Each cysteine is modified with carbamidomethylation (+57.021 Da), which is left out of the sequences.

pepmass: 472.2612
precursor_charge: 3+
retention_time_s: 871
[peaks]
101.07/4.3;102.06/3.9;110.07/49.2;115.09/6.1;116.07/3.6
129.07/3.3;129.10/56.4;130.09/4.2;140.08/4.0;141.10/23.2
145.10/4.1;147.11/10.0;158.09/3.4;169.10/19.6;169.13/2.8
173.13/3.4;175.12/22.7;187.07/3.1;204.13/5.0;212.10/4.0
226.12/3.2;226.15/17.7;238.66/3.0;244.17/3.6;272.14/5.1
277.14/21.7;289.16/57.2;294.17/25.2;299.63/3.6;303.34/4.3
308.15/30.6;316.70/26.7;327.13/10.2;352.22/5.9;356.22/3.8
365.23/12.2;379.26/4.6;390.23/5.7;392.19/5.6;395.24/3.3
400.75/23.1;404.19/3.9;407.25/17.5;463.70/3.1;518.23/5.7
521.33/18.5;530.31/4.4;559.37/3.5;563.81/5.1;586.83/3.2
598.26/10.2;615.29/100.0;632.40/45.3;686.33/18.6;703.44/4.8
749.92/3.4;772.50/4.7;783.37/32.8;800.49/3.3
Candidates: {"HRIPKPAPNDNR": "99%"}
Modifications: none
Elemental formula: C60H99N23O17
Calculated mass: 1413.7589 Da
Mass error: +2.0 ppm
Intensity explained: 78%
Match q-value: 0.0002
Observed mass: 1413.762 Da
Fragment annotation:
110.07	H immonium
141.10	internal-PA-CO
158.09	y1-NH3
169.10	internal-PA
175.12	y1
204.13	b3^2+
212.10	internal-PN
226.15	internal-PK
272.14	y2-NH3
277.14	b2-NH3
289.16	y2
294.17	b2
299.63	y5-NH3^2+
308.15	y5^2+
316.70	b5^2+
327.13	internal-PND
356.22	b6-H2O^2+
365.23	b6^2+
379.26	a3
390.23	b3-NH3
392.19	y7^2+
400.75	b7^2+
404.19	y3
407.25	b3
518.23	y4
563.81	b10^2+
598.26	y5-NH3
615.29	y5
632.40	b5
686.33	y6
772.50	a7
783.37	y7
800.49	b7

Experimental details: Organism: Macrostomum lignano. The digesting enzyme was trypsin. Measured on Q Exactive (HCD).